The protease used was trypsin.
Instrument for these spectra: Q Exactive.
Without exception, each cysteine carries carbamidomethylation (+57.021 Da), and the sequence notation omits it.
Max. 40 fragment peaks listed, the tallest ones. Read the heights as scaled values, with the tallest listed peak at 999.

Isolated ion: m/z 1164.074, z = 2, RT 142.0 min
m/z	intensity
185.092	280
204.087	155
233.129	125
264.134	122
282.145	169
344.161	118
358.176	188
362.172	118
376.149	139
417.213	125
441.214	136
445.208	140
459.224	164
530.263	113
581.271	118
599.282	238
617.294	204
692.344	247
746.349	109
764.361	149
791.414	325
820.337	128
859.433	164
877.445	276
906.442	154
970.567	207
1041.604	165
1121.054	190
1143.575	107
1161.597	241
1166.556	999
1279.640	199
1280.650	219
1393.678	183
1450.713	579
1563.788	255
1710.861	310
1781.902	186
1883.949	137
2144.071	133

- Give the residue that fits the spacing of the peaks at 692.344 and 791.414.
  Gap: 99.070 | Match: valine (V) | Residue mass: 99.068

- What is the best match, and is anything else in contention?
  SPPYTAFLGNLPYDVSEESIK
Certainty: 0.99

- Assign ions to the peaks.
  y10+ 1166.556, y13+ 1450.713, y7+ 791.414, y15+ 1710.861, b2+ 185.092, b8+ 877.445, y14+ 1563.788, y6+ 692.344, b11+ 1161.597, b6-H2O+ 599.282, y11+ isotope 1280.650, b6+ 617.294, y11+ 1279.640, internal-PPY 358.176, y16+ 1781.902, y12+ 1393.678, b3+ 282.145, internal-PPYT 459.224, b8-H2O+ 859.433, y8+ 906.442, b7+ 764.361, b4+ 445.208, internal-PYD 376.149, a4+ 417.213, b3-H2O+ 264.134, internal-PYT 362.172, internal-PYT-H2O 344.161, internal-PPYTA 530.263, b7-H2O+ 746.349, b11-H2O+ 1143.575

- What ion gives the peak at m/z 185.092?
  Assignment for m/z 185.092: b2+, i.e. the first 2 residues (SP), charge 1+.

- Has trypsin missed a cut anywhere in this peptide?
  Missed cleavages: none.